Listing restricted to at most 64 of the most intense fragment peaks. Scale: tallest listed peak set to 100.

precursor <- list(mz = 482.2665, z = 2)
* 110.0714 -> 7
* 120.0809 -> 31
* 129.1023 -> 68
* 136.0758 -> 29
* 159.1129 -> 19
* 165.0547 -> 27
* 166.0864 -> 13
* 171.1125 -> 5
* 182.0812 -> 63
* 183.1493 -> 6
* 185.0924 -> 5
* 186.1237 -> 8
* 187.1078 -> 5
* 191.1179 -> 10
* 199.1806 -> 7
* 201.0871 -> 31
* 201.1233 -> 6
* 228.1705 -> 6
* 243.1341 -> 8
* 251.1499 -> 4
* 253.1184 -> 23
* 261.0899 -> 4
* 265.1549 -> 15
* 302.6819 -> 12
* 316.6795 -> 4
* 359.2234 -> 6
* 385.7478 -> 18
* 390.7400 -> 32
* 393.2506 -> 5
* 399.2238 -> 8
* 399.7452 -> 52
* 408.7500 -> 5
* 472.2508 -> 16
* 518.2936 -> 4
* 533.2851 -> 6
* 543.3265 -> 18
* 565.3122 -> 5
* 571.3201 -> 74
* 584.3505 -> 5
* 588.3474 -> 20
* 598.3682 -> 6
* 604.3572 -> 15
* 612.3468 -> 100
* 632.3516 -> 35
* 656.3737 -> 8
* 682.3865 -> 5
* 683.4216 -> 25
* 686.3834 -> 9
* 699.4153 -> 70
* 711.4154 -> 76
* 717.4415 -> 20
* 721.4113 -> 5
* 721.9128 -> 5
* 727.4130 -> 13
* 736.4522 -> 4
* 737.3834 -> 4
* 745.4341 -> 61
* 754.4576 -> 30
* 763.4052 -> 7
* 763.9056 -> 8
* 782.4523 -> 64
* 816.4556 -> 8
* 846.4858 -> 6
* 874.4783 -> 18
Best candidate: FASRAVLEA (confidence 99%)
Modified residues: none; Intensity explained: 19%; Backbone bonds with an ion: 5 of 8; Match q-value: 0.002; Organism: Homo sapiens; Order not fixed by the main ion series: A2-A5
Ions assigned:
120.0809 immonium F
191.1179 a2
201.0871 y2-H2O
316.6795 b6 2+
533.2851 b5
604.3572 a6
632.3516 b6
717.4415 a7
745.4341 b7
816.4556 y8
846.4858 a8
874.4783 b8

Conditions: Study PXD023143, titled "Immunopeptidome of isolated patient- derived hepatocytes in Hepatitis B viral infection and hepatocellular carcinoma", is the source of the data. The sample was taken from Homo sapiens. Sample details: extract: HLA-I bound peptides (immunoprecipitation). Data were acquired on peptides that had not been treated with a protease. Measured on Orbitrap Fusion Lumos (HCD).